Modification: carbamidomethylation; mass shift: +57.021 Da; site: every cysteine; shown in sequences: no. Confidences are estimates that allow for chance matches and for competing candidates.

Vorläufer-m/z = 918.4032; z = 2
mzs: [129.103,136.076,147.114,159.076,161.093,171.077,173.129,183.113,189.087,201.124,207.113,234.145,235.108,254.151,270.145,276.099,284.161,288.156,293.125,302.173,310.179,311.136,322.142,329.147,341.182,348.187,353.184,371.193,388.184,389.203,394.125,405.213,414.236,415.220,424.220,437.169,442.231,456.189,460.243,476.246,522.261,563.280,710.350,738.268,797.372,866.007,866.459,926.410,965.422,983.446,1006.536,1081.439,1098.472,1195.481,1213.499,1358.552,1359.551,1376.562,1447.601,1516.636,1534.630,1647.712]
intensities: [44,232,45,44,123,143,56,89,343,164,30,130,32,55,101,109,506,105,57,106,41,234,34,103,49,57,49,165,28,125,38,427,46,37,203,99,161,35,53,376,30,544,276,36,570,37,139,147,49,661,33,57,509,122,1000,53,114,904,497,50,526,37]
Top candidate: TSLSAYDDGESFSAGNSK
Certainty: almost certain
Modifications: none | Formula: C76H114N20O33 | Calculated mass: 1834.7857 Da | Mass error: +3.3 ppm | Explained intensity: 87% | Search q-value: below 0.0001 | From protein: Omp31-1, outer membrane protein, 31 kDa (omp31-1, F8WJS1) | Taxon: Brucella abortus | Measured neutral mass: 1834.792 Da
Assigned peaks:
* 1213.499 = y12
* 1376.562 = y13
* 983.446 = y10
* 797.372 = y8
* 563.280 = y6
* 1534.630 = y15
* 1098.472 = y11
* 284.161 = b3-H2O
* 1447.601 = y14
* 405.213 = y4
* 476.246 = y5
* 189.087 = b2
* 710.350 = y7
* 136.076 = immonium Y
* 371.193 = b4-H2O
* 201.124 = internal SL
* 442.231 = b5-H2O
* 171.077 = b2-H2O
* 234.145 = y2
* 389.203 = b4
* 161.093 = a2
* 1195.481 = y12-H2O
* 1359.551 = y13-NH3
* 302.173 = b3
* 288.156 = internal SLS
* 270.145 = internal SLS-H2O
* 437.169 = internal SAYD
* 183.113 = internal SL-H2O
* 348.187 = y3
* 1081.439 = y11-NH3
* 173.129 = internal SL-CO
* 1358.552 = y13-H2O
* 460.243 = b5
* 1516.636 = y15-H2O
* 965.422 = y10-H2O
* 147.114 = y1
* 129.103 = y1-H2O
* 159.076 = internal SA
* 394.125 = internal YDD
* 1647.712 = y16
* 322.142 = internal SAY
* 235.108 = internal AY
* 207.113 = internal AY-CO
* 388.184 = y4-NH3

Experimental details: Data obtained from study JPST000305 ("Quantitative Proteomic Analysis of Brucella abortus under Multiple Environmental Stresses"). The sample was sourced from Brucella abortus. Sample conditions: strain: 104-M; material: cells. The peptides come from proteins digested with trypsin. The measurements were made on Q Exactive.